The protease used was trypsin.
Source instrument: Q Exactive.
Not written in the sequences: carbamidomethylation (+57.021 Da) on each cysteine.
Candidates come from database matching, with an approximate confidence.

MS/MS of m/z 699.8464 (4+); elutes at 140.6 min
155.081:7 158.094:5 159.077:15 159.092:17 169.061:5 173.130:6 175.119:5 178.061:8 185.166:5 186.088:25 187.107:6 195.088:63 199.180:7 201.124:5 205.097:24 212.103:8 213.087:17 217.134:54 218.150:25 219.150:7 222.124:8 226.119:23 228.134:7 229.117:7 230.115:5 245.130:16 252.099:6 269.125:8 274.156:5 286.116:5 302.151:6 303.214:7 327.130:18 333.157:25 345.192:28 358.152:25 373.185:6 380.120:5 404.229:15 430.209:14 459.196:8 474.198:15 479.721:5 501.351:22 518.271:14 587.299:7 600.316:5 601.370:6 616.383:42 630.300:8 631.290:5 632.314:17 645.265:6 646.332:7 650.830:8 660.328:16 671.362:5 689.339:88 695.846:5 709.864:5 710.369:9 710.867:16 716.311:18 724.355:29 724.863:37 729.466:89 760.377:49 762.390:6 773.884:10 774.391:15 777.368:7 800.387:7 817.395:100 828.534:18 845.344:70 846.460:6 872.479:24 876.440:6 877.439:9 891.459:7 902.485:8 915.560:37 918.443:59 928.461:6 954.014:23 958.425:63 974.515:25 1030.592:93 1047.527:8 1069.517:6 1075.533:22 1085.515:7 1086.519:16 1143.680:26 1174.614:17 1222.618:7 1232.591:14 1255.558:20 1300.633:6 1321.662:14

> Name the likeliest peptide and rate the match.
* AGPFGQLFRPDNFIFGQSGAGNNWAK [0.99]

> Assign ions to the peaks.
218.150	y2
404.229	y3
518.271	y4
632.314	y5
689.339	y6
760.377	y7
817.395	y8
660.328	y18^3
226.119	b3
373.185	b4
430.209	b5
671.362	b7
974.515	b9
1300.633	b12
650.830	b12^2
724.355	b13^2
201.124	y2-NH3
345.192	a4
186.088	int. GAG
286.116	int. GNN
302.151	int. GPF
327.130	int. PDN
333.157	int. FGQ
474.198	int. PDNF
159.092	imm. W
724.863	b13^2+i

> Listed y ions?
y2, y3, y4, y5, y6, y7, y8 and y18.

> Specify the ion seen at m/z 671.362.
It is b7 at m/z 671.362: the first 7 residues (AGPFGQL), charge 1+.